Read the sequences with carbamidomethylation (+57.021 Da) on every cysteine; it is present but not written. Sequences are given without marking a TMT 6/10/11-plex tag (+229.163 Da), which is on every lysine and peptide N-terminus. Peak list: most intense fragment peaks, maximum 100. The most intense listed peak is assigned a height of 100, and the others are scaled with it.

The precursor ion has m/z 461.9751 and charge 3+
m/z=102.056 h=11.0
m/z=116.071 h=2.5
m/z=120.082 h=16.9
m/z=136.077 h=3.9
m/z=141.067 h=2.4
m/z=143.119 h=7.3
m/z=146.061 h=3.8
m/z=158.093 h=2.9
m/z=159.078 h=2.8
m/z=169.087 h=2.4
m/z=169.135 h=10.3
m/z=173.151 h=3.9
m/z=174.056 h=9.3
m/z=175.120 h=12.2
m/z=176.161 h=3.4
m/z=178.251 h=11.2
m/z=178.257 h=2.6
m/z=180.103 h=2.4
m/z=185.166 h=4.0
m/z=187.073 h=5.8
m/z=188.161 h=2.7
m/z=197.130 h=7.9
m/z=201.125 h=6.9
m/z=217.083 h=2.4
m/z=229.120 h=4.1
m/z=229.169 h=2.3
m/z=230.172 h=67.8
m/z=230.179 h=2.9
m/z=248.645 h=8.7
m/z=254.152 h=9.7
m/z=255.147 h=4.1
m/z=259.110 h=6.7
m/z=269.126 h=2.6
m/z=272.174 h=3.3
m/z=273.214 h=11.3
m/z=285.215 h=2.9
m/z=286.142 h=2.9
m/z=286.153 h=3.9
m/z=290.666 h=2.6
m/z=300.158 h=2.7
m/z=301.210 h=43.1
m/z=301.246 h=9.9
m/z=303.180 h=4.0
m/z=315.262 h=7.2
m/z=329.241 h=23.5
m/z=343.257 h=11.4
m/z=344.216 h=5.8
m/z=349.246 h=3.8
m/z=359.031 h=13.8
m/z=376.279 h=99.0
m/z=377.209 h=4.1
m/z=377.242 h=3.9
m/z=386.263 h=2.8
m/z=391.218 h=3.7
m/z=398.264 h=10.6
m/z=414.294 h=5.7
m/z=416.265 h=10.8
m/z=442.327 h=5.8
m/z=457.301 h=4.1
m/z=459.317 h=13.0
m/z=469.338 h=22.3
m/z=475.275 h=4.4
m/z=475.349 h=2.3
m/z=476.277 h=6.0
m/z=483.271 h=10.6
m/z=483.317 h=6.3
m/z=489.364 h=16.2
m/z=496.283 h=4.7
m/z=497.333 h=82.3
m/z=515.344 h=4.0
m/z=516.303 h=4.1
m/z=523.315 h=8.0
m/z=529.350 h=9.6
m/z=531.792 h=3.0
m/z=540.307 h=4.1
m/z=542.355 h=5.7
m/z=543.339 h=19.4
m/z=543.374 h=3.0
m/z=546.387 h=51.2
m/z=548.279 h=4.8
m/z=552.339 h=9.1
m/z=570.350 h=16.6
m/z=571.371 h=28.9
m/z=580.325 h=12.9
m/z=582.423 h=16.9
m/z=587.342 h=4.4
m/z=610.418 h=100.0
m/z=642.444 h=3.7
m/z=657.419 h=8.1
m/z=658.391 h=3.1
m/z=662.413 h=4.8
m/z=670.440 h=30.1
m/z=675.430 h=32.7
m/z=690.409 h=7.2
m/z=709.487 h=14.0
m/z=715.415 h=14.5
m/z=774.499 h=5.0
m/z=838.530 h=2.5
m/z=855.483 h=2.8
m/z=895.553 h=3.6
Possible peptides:
1. APVLVEGIK, 99%
PTMs: only the fixed ones
Formula: C59[13C]8H116N12[15N]2O16
Calculated mass: 1382.8903 Da
Precursor mass error: +9.5 ppm
Share of listed intensity explained: 56%
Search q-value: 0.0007
From protein: Isocitrate dehydrogenase [NADP] (Dhaf_1523, B8FP50)
Position in protein: 110-118
Stretches of unproven order: none
Annotated peaks:
  376.279 y1
  489.364 y2
  546.387 y3
  675.430 y4
  774.499 y5
  542.355 y8^2
  301.210 b1
  398.264 b2
  497.333 b3
  610.418 b4
  709.487 b5
  838.530 b6
  895.553 b7
  657.419 y4-H2O
  273.214 a1
  469.338 a3
  582.423 a4
  159.078 internal EG-CO
  169.135 internal PV-CO
  187.073 internal EG
  197.130 internal PV
  201.125 internal VE-CO
  229.120 internal VE
  286.142 internal VEG
  300.158 internal EGI
  102.056 immonium E
  230.172 whole tag

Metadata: Origin (species): Desulfitobacterium hafniense DCB-2. Experimental condition: strain: DCB-2; material: cells; extract: OFF-Gel peptide fraction; fraction: 07. The protein sample was treated with trypsin for digestion. The mass spectrometer used was Orbitrap Fusion Lumos, with HCD as the fragmentation method.